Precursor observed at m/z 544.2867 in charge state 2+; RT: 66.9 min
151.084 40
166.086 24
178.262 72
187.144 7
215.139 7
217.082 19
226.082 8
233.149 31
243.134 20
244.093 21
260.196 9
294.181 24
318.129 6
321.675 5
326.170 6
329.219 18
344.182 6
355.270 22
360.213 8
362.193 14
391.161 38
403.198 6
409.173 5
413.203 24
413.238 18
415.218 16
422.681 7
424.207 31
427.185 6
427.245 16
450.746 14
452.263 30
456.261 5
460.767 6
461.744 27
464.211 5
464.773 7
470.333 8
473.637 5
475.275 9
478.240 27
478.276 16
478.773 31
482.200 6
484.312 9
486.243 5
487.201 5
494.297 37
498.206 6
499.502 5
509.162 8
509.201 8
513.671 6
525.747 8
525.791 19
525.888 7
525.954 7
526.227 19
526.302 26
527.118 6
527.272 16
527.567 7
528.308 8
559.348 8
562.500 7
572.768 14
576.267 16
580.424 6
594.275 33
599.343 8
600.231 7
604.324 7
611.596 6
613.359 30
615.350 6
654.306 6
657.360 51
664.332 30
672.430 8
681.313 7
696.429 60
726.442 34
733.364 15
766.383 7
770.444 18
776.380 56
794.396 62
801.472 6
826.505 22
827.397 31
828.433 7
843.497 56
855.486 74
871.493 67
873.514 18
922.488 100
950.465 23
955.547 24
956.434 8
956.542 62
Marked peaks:
166.086 → y1
294.181 → y2
494.297 → y4
657.360 → y5
770.444 → y6
871.493 → y7
217.082 → b2
318.129 → b3
594.275 → b5
681.313 → b6
794.396 → b7
922.488 → b8
461.744 → b8++
427.245 → y7-H2O++
413.203 → b4-H2O
576.267 → b5-H2O
776.380 → b7-H2O
326.170 → int ETL-H2O
329.219 → int SLK
344.182 → int ETL
Candidate: SETLYSLKF
How sure: 99%
Calculated mass: 1086.5597 Da | Precursor error: -0.8 ppm | Cleavages seen: 7 of 8 | From protein: Kinesin-like protein KIFC3 (KIFC3, Q9BVG8)
Probable second peptide in the scan: NEFPEPIKL, charge 2, m/z 543.80; its peaks: b2 244.093, y2 260.196, b3 391.161, y4 470.333, y6 696.429, b7 827.397, y7 843.497

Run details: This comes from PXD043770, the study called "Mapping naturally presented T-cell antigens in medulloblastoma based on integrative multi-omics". In terms of species, the sample is from Homo sapiens. Sample details: material: brain tumor tissue; clinical group: medulloblastoma; extract: HLA class I immunoprecipitation (W6/32). The peptides were analyzed without enzymatic digestion. Tandem mass spectra were obtained on Orbitrap Fusion Lumos by means of CID fragmentation.